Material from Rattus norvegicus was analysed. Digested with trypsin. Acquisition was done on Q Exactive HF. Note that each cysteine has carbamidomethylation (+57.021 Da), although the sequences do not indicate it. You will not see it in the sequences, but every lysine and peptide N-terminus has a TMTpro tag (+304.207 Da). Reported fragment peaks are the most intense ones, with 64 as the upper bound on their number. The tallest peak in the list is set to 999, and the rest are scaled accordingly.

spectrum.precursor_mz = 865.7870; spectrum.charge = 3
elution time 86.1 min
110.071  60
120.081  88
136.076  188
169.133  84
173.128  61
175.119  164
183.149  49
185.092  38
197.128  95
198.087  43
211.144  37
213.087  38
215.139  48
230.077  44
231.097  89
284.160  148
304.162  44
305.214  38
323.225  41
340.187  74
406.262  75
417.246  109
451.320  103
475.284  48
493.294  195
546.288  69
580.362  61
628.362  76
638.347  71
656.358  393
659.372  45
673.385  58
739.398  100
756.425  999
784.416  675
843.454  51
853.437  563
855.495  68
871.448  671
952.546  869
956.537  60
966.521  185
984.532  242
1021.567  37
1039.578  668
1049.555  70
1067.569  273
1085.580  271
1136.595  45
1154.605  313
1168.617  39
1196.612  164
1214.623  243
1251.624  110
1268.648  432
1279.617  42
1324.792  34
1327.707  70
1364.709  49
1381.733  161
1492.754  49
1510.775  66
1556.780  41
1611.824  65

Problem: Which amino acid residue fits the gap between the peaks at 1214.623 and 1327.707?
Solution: A residue mass of 113.084, that of leucine or isoleucine (L/I), matches the observed gap of 113.084.

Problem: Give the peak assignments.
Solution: 175.119 [y1]; 304.162 [y2]; 417.246 [y3]; 546.288 [y4]; 659.372 [y5]; 756.425 [y6]; 855.495 [y7]; 952.546 [y8]; 1039.578 [y9]; 1154.605 [y10]; 1268.648 [y11]; 1381.733 [y12]; 1510.775 [y13]; 1611.824 [y14]; 406.262 [b1]; 493.294 [b2]; 656.358 [b3]; 784.416 [b4]; 871.448 [b5]; 984.532 [b6]; 1085.580 [b7]; 1214.623 [b8]; 1327.707 [b9]; 1556.780 [b11]; 739.398 [y6-NH3]; 1021.567 [y9-H2O]; 1136.595 [y10-H2O]; 1251.624 [y11-NH3]; 1364.709 [y12-NH3]; 1492.754 [y13-H2O]; 475.284 [b2-H2O]; 638.347 [b3-H2O]; 853.437 [b5-H2O]; 966.521 [b6-H2O]; 1067.569 [b7-H2O]; 1196.612 [b8-H2O]; 628.362 [a3]; 843.454 [a5]; 956.537 [a6]; 169.133 [internal PV-CO]; 183.149 [internal PL-CO]; 185.092 [internal SP]; 197.128 [internal PV]; 211.144 [internal PL]; 213.087 [internal TE-H2O]; 215.139 [internal LT]; 230.077 [internal ND]; 231.097 [internal TE]; 284.160 [internal SPV]; 340.187 [internal PLE]; 136.076 [immonium Y]; 305.214 [tag ion]

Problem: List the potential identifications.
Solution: TSYQSLTELNDSPVPLELER
Certainty: firm

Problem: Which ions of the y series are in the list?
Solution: y1, y2, y3, y4, y5, y6, y7, y8, y9, y10, y11, y12, y13 and y14.

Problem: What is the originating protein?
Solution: Syntaxin binding protein 5L (Stxbp5l, D3ZU84), residues 723 to 742.

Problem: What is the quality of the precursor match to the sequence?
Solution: We calculate m/z 865.7873, so the error is -0.3 ppm.

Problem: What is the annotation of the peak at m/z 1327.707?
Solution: The ion observed at m/z 1327.707 is b9. It represents the first 9 residues (TSYQSLTEL), charge 1+.